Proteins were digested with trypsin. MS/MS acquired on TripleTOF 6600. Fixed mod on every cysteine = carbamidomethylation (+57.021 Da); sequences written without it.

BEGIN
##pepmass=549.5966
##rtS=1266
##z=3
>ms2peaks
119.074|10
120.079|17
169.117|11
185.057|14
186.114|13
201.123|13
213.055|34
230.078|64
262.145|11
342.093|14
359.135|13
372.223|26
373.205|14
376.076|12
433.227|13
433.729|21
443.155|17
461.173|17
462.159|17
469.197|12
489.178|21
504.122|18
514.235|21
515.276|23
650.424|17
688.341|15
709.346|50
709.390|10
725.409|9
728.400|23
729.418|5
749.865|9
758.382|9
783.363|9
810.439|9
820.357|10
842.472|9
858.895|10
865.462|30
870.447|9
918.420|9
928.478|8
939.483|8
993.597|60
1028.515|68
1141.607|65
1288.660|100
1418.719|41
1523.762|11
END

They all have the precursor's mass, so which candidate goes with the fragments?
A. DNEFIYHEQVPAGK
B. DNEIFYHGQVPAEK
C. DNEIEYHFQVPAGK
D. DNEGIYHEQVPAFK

Candidate A: DNEFIYHEQVPAGK. Ion matches (b and y): 9 for A, 7 for B, 4 for C and 3 for D.

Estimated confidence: near certain, 99%
Annotated peaks: [(120.079, "immonium F"), (230.078, "b2"), (342.093, "b3-NH3"), (372.223, "y4"), (433.227, "y8^2"), (709.346, "y12^2"), (728.400, "y7"), (865.462, "y8"), (1028.515, "y9"), (1141.607, "y10"), (1288.660, "y11")]